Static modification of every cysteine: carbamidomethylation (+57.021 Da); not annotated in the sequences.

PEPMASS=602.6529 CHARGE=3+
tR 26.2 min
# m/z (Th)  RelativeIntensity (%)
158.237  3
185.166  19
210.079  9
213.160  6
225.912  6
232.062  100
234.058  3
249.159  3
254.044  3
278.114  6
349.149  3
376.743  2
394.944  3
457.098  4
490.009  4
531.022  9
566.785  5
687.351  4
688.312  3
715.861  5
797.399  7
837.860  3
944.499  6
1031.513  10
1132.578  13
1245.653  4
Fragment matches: y9 at 1031.51, y10 +T at 1132.58, y10^2 at 566.79, y11 +L at 1245.65, y13^2 +GA at 687.35, y14^2 +G at 715.86, y15^2 +Y at 797.40, b2 +VL at 213.16, a2 at 185.17, YGG internal at 278.11, YGGA internal at 349.15
Call: VLYGGALTSTSTHTIER
Confidence: strong
Modified residues: none
Chemical formula: C78H128N22O27
Theoretical neutral mass: 1804.9319 Da
Bonds covered: 6 of 16
Precursor neutral mass: 1804.937 Da
Stretches of unproven order: V1-L2, G5-A6, S9-R17

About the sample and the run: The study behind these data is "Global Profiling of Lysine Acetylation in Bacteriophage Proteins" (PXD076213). Digest: trypsin. Precursors were fragmented using HCD; instrument: Q Exactive HF.